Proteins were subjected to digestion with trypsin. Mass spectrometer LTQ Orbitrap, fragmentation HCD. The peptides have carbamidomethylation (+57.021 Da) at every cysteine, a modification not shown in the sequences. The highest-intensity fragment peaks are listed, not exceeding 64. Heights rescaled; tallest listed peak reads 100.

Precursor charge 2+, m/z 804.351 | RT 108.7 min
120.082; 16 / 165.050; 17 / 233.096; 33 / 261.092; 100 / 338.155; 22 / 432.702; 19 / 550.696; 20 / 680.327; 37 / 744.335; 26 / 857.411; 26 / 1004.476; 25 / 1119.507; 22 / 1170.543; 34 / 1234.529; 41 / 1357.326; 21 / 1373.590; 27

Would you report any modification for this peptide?
Yes. Modification(s): oxidation on M11.

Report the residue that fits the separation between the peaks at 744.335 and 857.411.
The residue mass of leucine or isoleucine (L/I) is 113.084, which matches the gap of 113.076.

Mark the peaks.
120.082: immonium F
233.096: a2
261.092: b2
680.327: y6-CH4SO
744.335: y6
857.411: y7
1004.476: y8
1119.507: y9
1170.543: y10-CH4SO
1234.529: y10

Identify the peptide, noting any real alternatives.
MEIDDFLSSFM(+15.99)EK (almost certain)

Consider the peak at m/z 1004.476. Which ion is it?
The peak at m/z 1004.476 belongs to y8, i.e. the last 8 residues (FLSSFMEK), charge 1+.

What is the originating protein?
Vacuolar protein sorting-associated protein 37A (VPS37A, Q8NEZ2), residues 357 to 369.

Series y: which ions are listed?
y6, y7, y8, y9 and y10.